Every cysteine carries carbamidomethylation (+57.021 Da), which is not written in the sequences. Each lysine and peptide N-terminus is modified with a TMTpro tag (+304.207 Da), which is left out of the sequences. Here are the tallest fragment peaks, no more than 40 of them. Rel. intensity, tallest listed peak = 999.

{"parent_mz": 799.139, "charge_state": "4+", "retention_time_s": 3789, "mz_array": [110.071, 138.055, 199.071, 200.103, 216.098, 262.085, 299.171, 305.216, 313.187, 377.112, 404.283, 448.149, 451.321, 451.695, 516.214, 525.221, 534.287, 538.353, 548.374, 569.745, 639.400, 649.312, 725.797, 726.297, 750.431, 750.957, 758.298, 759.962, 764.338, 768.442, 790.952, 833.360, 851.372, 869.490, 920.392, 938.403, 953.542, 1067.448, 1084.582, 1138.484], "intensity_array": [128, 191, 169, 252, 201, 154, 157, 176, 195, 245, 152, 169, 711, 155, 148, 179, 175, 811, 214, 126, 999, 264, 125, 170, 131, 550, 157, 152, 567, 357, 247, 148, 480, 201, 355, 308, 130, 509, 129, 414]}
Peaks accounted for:
451.321 → y1
538.353 → y2
639.400 → y3
768.442 → y4
869.490 → y5
1084.582 → y7
534.287 → b2
649.312 → b3
764.338 → b4
851.372 → b5
938.403 → b6
1067.448 → b7
1138.484 → b8
750.431 → y4-H2O
833.360 → b5-H2O
920.392 → b6-H2O
200.103 → internal-AQ
216.098 → internal-TN
262.085 → internal-M[Oxidation]N
299.171 → internal-AQV
313.187 → internal-LAQ
377.112 → internal-M[Oxidation]ND
448.149 → internal-AM[Oxidation]ND
305.216 → tag ion
Sequence: NDDDSSEAM[Oxidation]NDILAQVATNTETSK
Match probability: 99%
Elemental formula: C117[13C]14H215N31[15N]4O54S; Theoretical neutral mass: 3192.5225 Da; Explained intensity: 73%; Bonds covered: 13 of 23; Protein: AP-1 complex subunit gamma-1 (AP1G1, O43747); Residues: 259-282

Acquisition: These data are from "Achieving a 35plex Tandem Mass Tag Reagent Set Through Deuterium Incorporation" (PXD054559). This one is from Homo sapiens. The sample: material: cells. Proteins were digested with trypsin. Precursor fragmentation: HCD.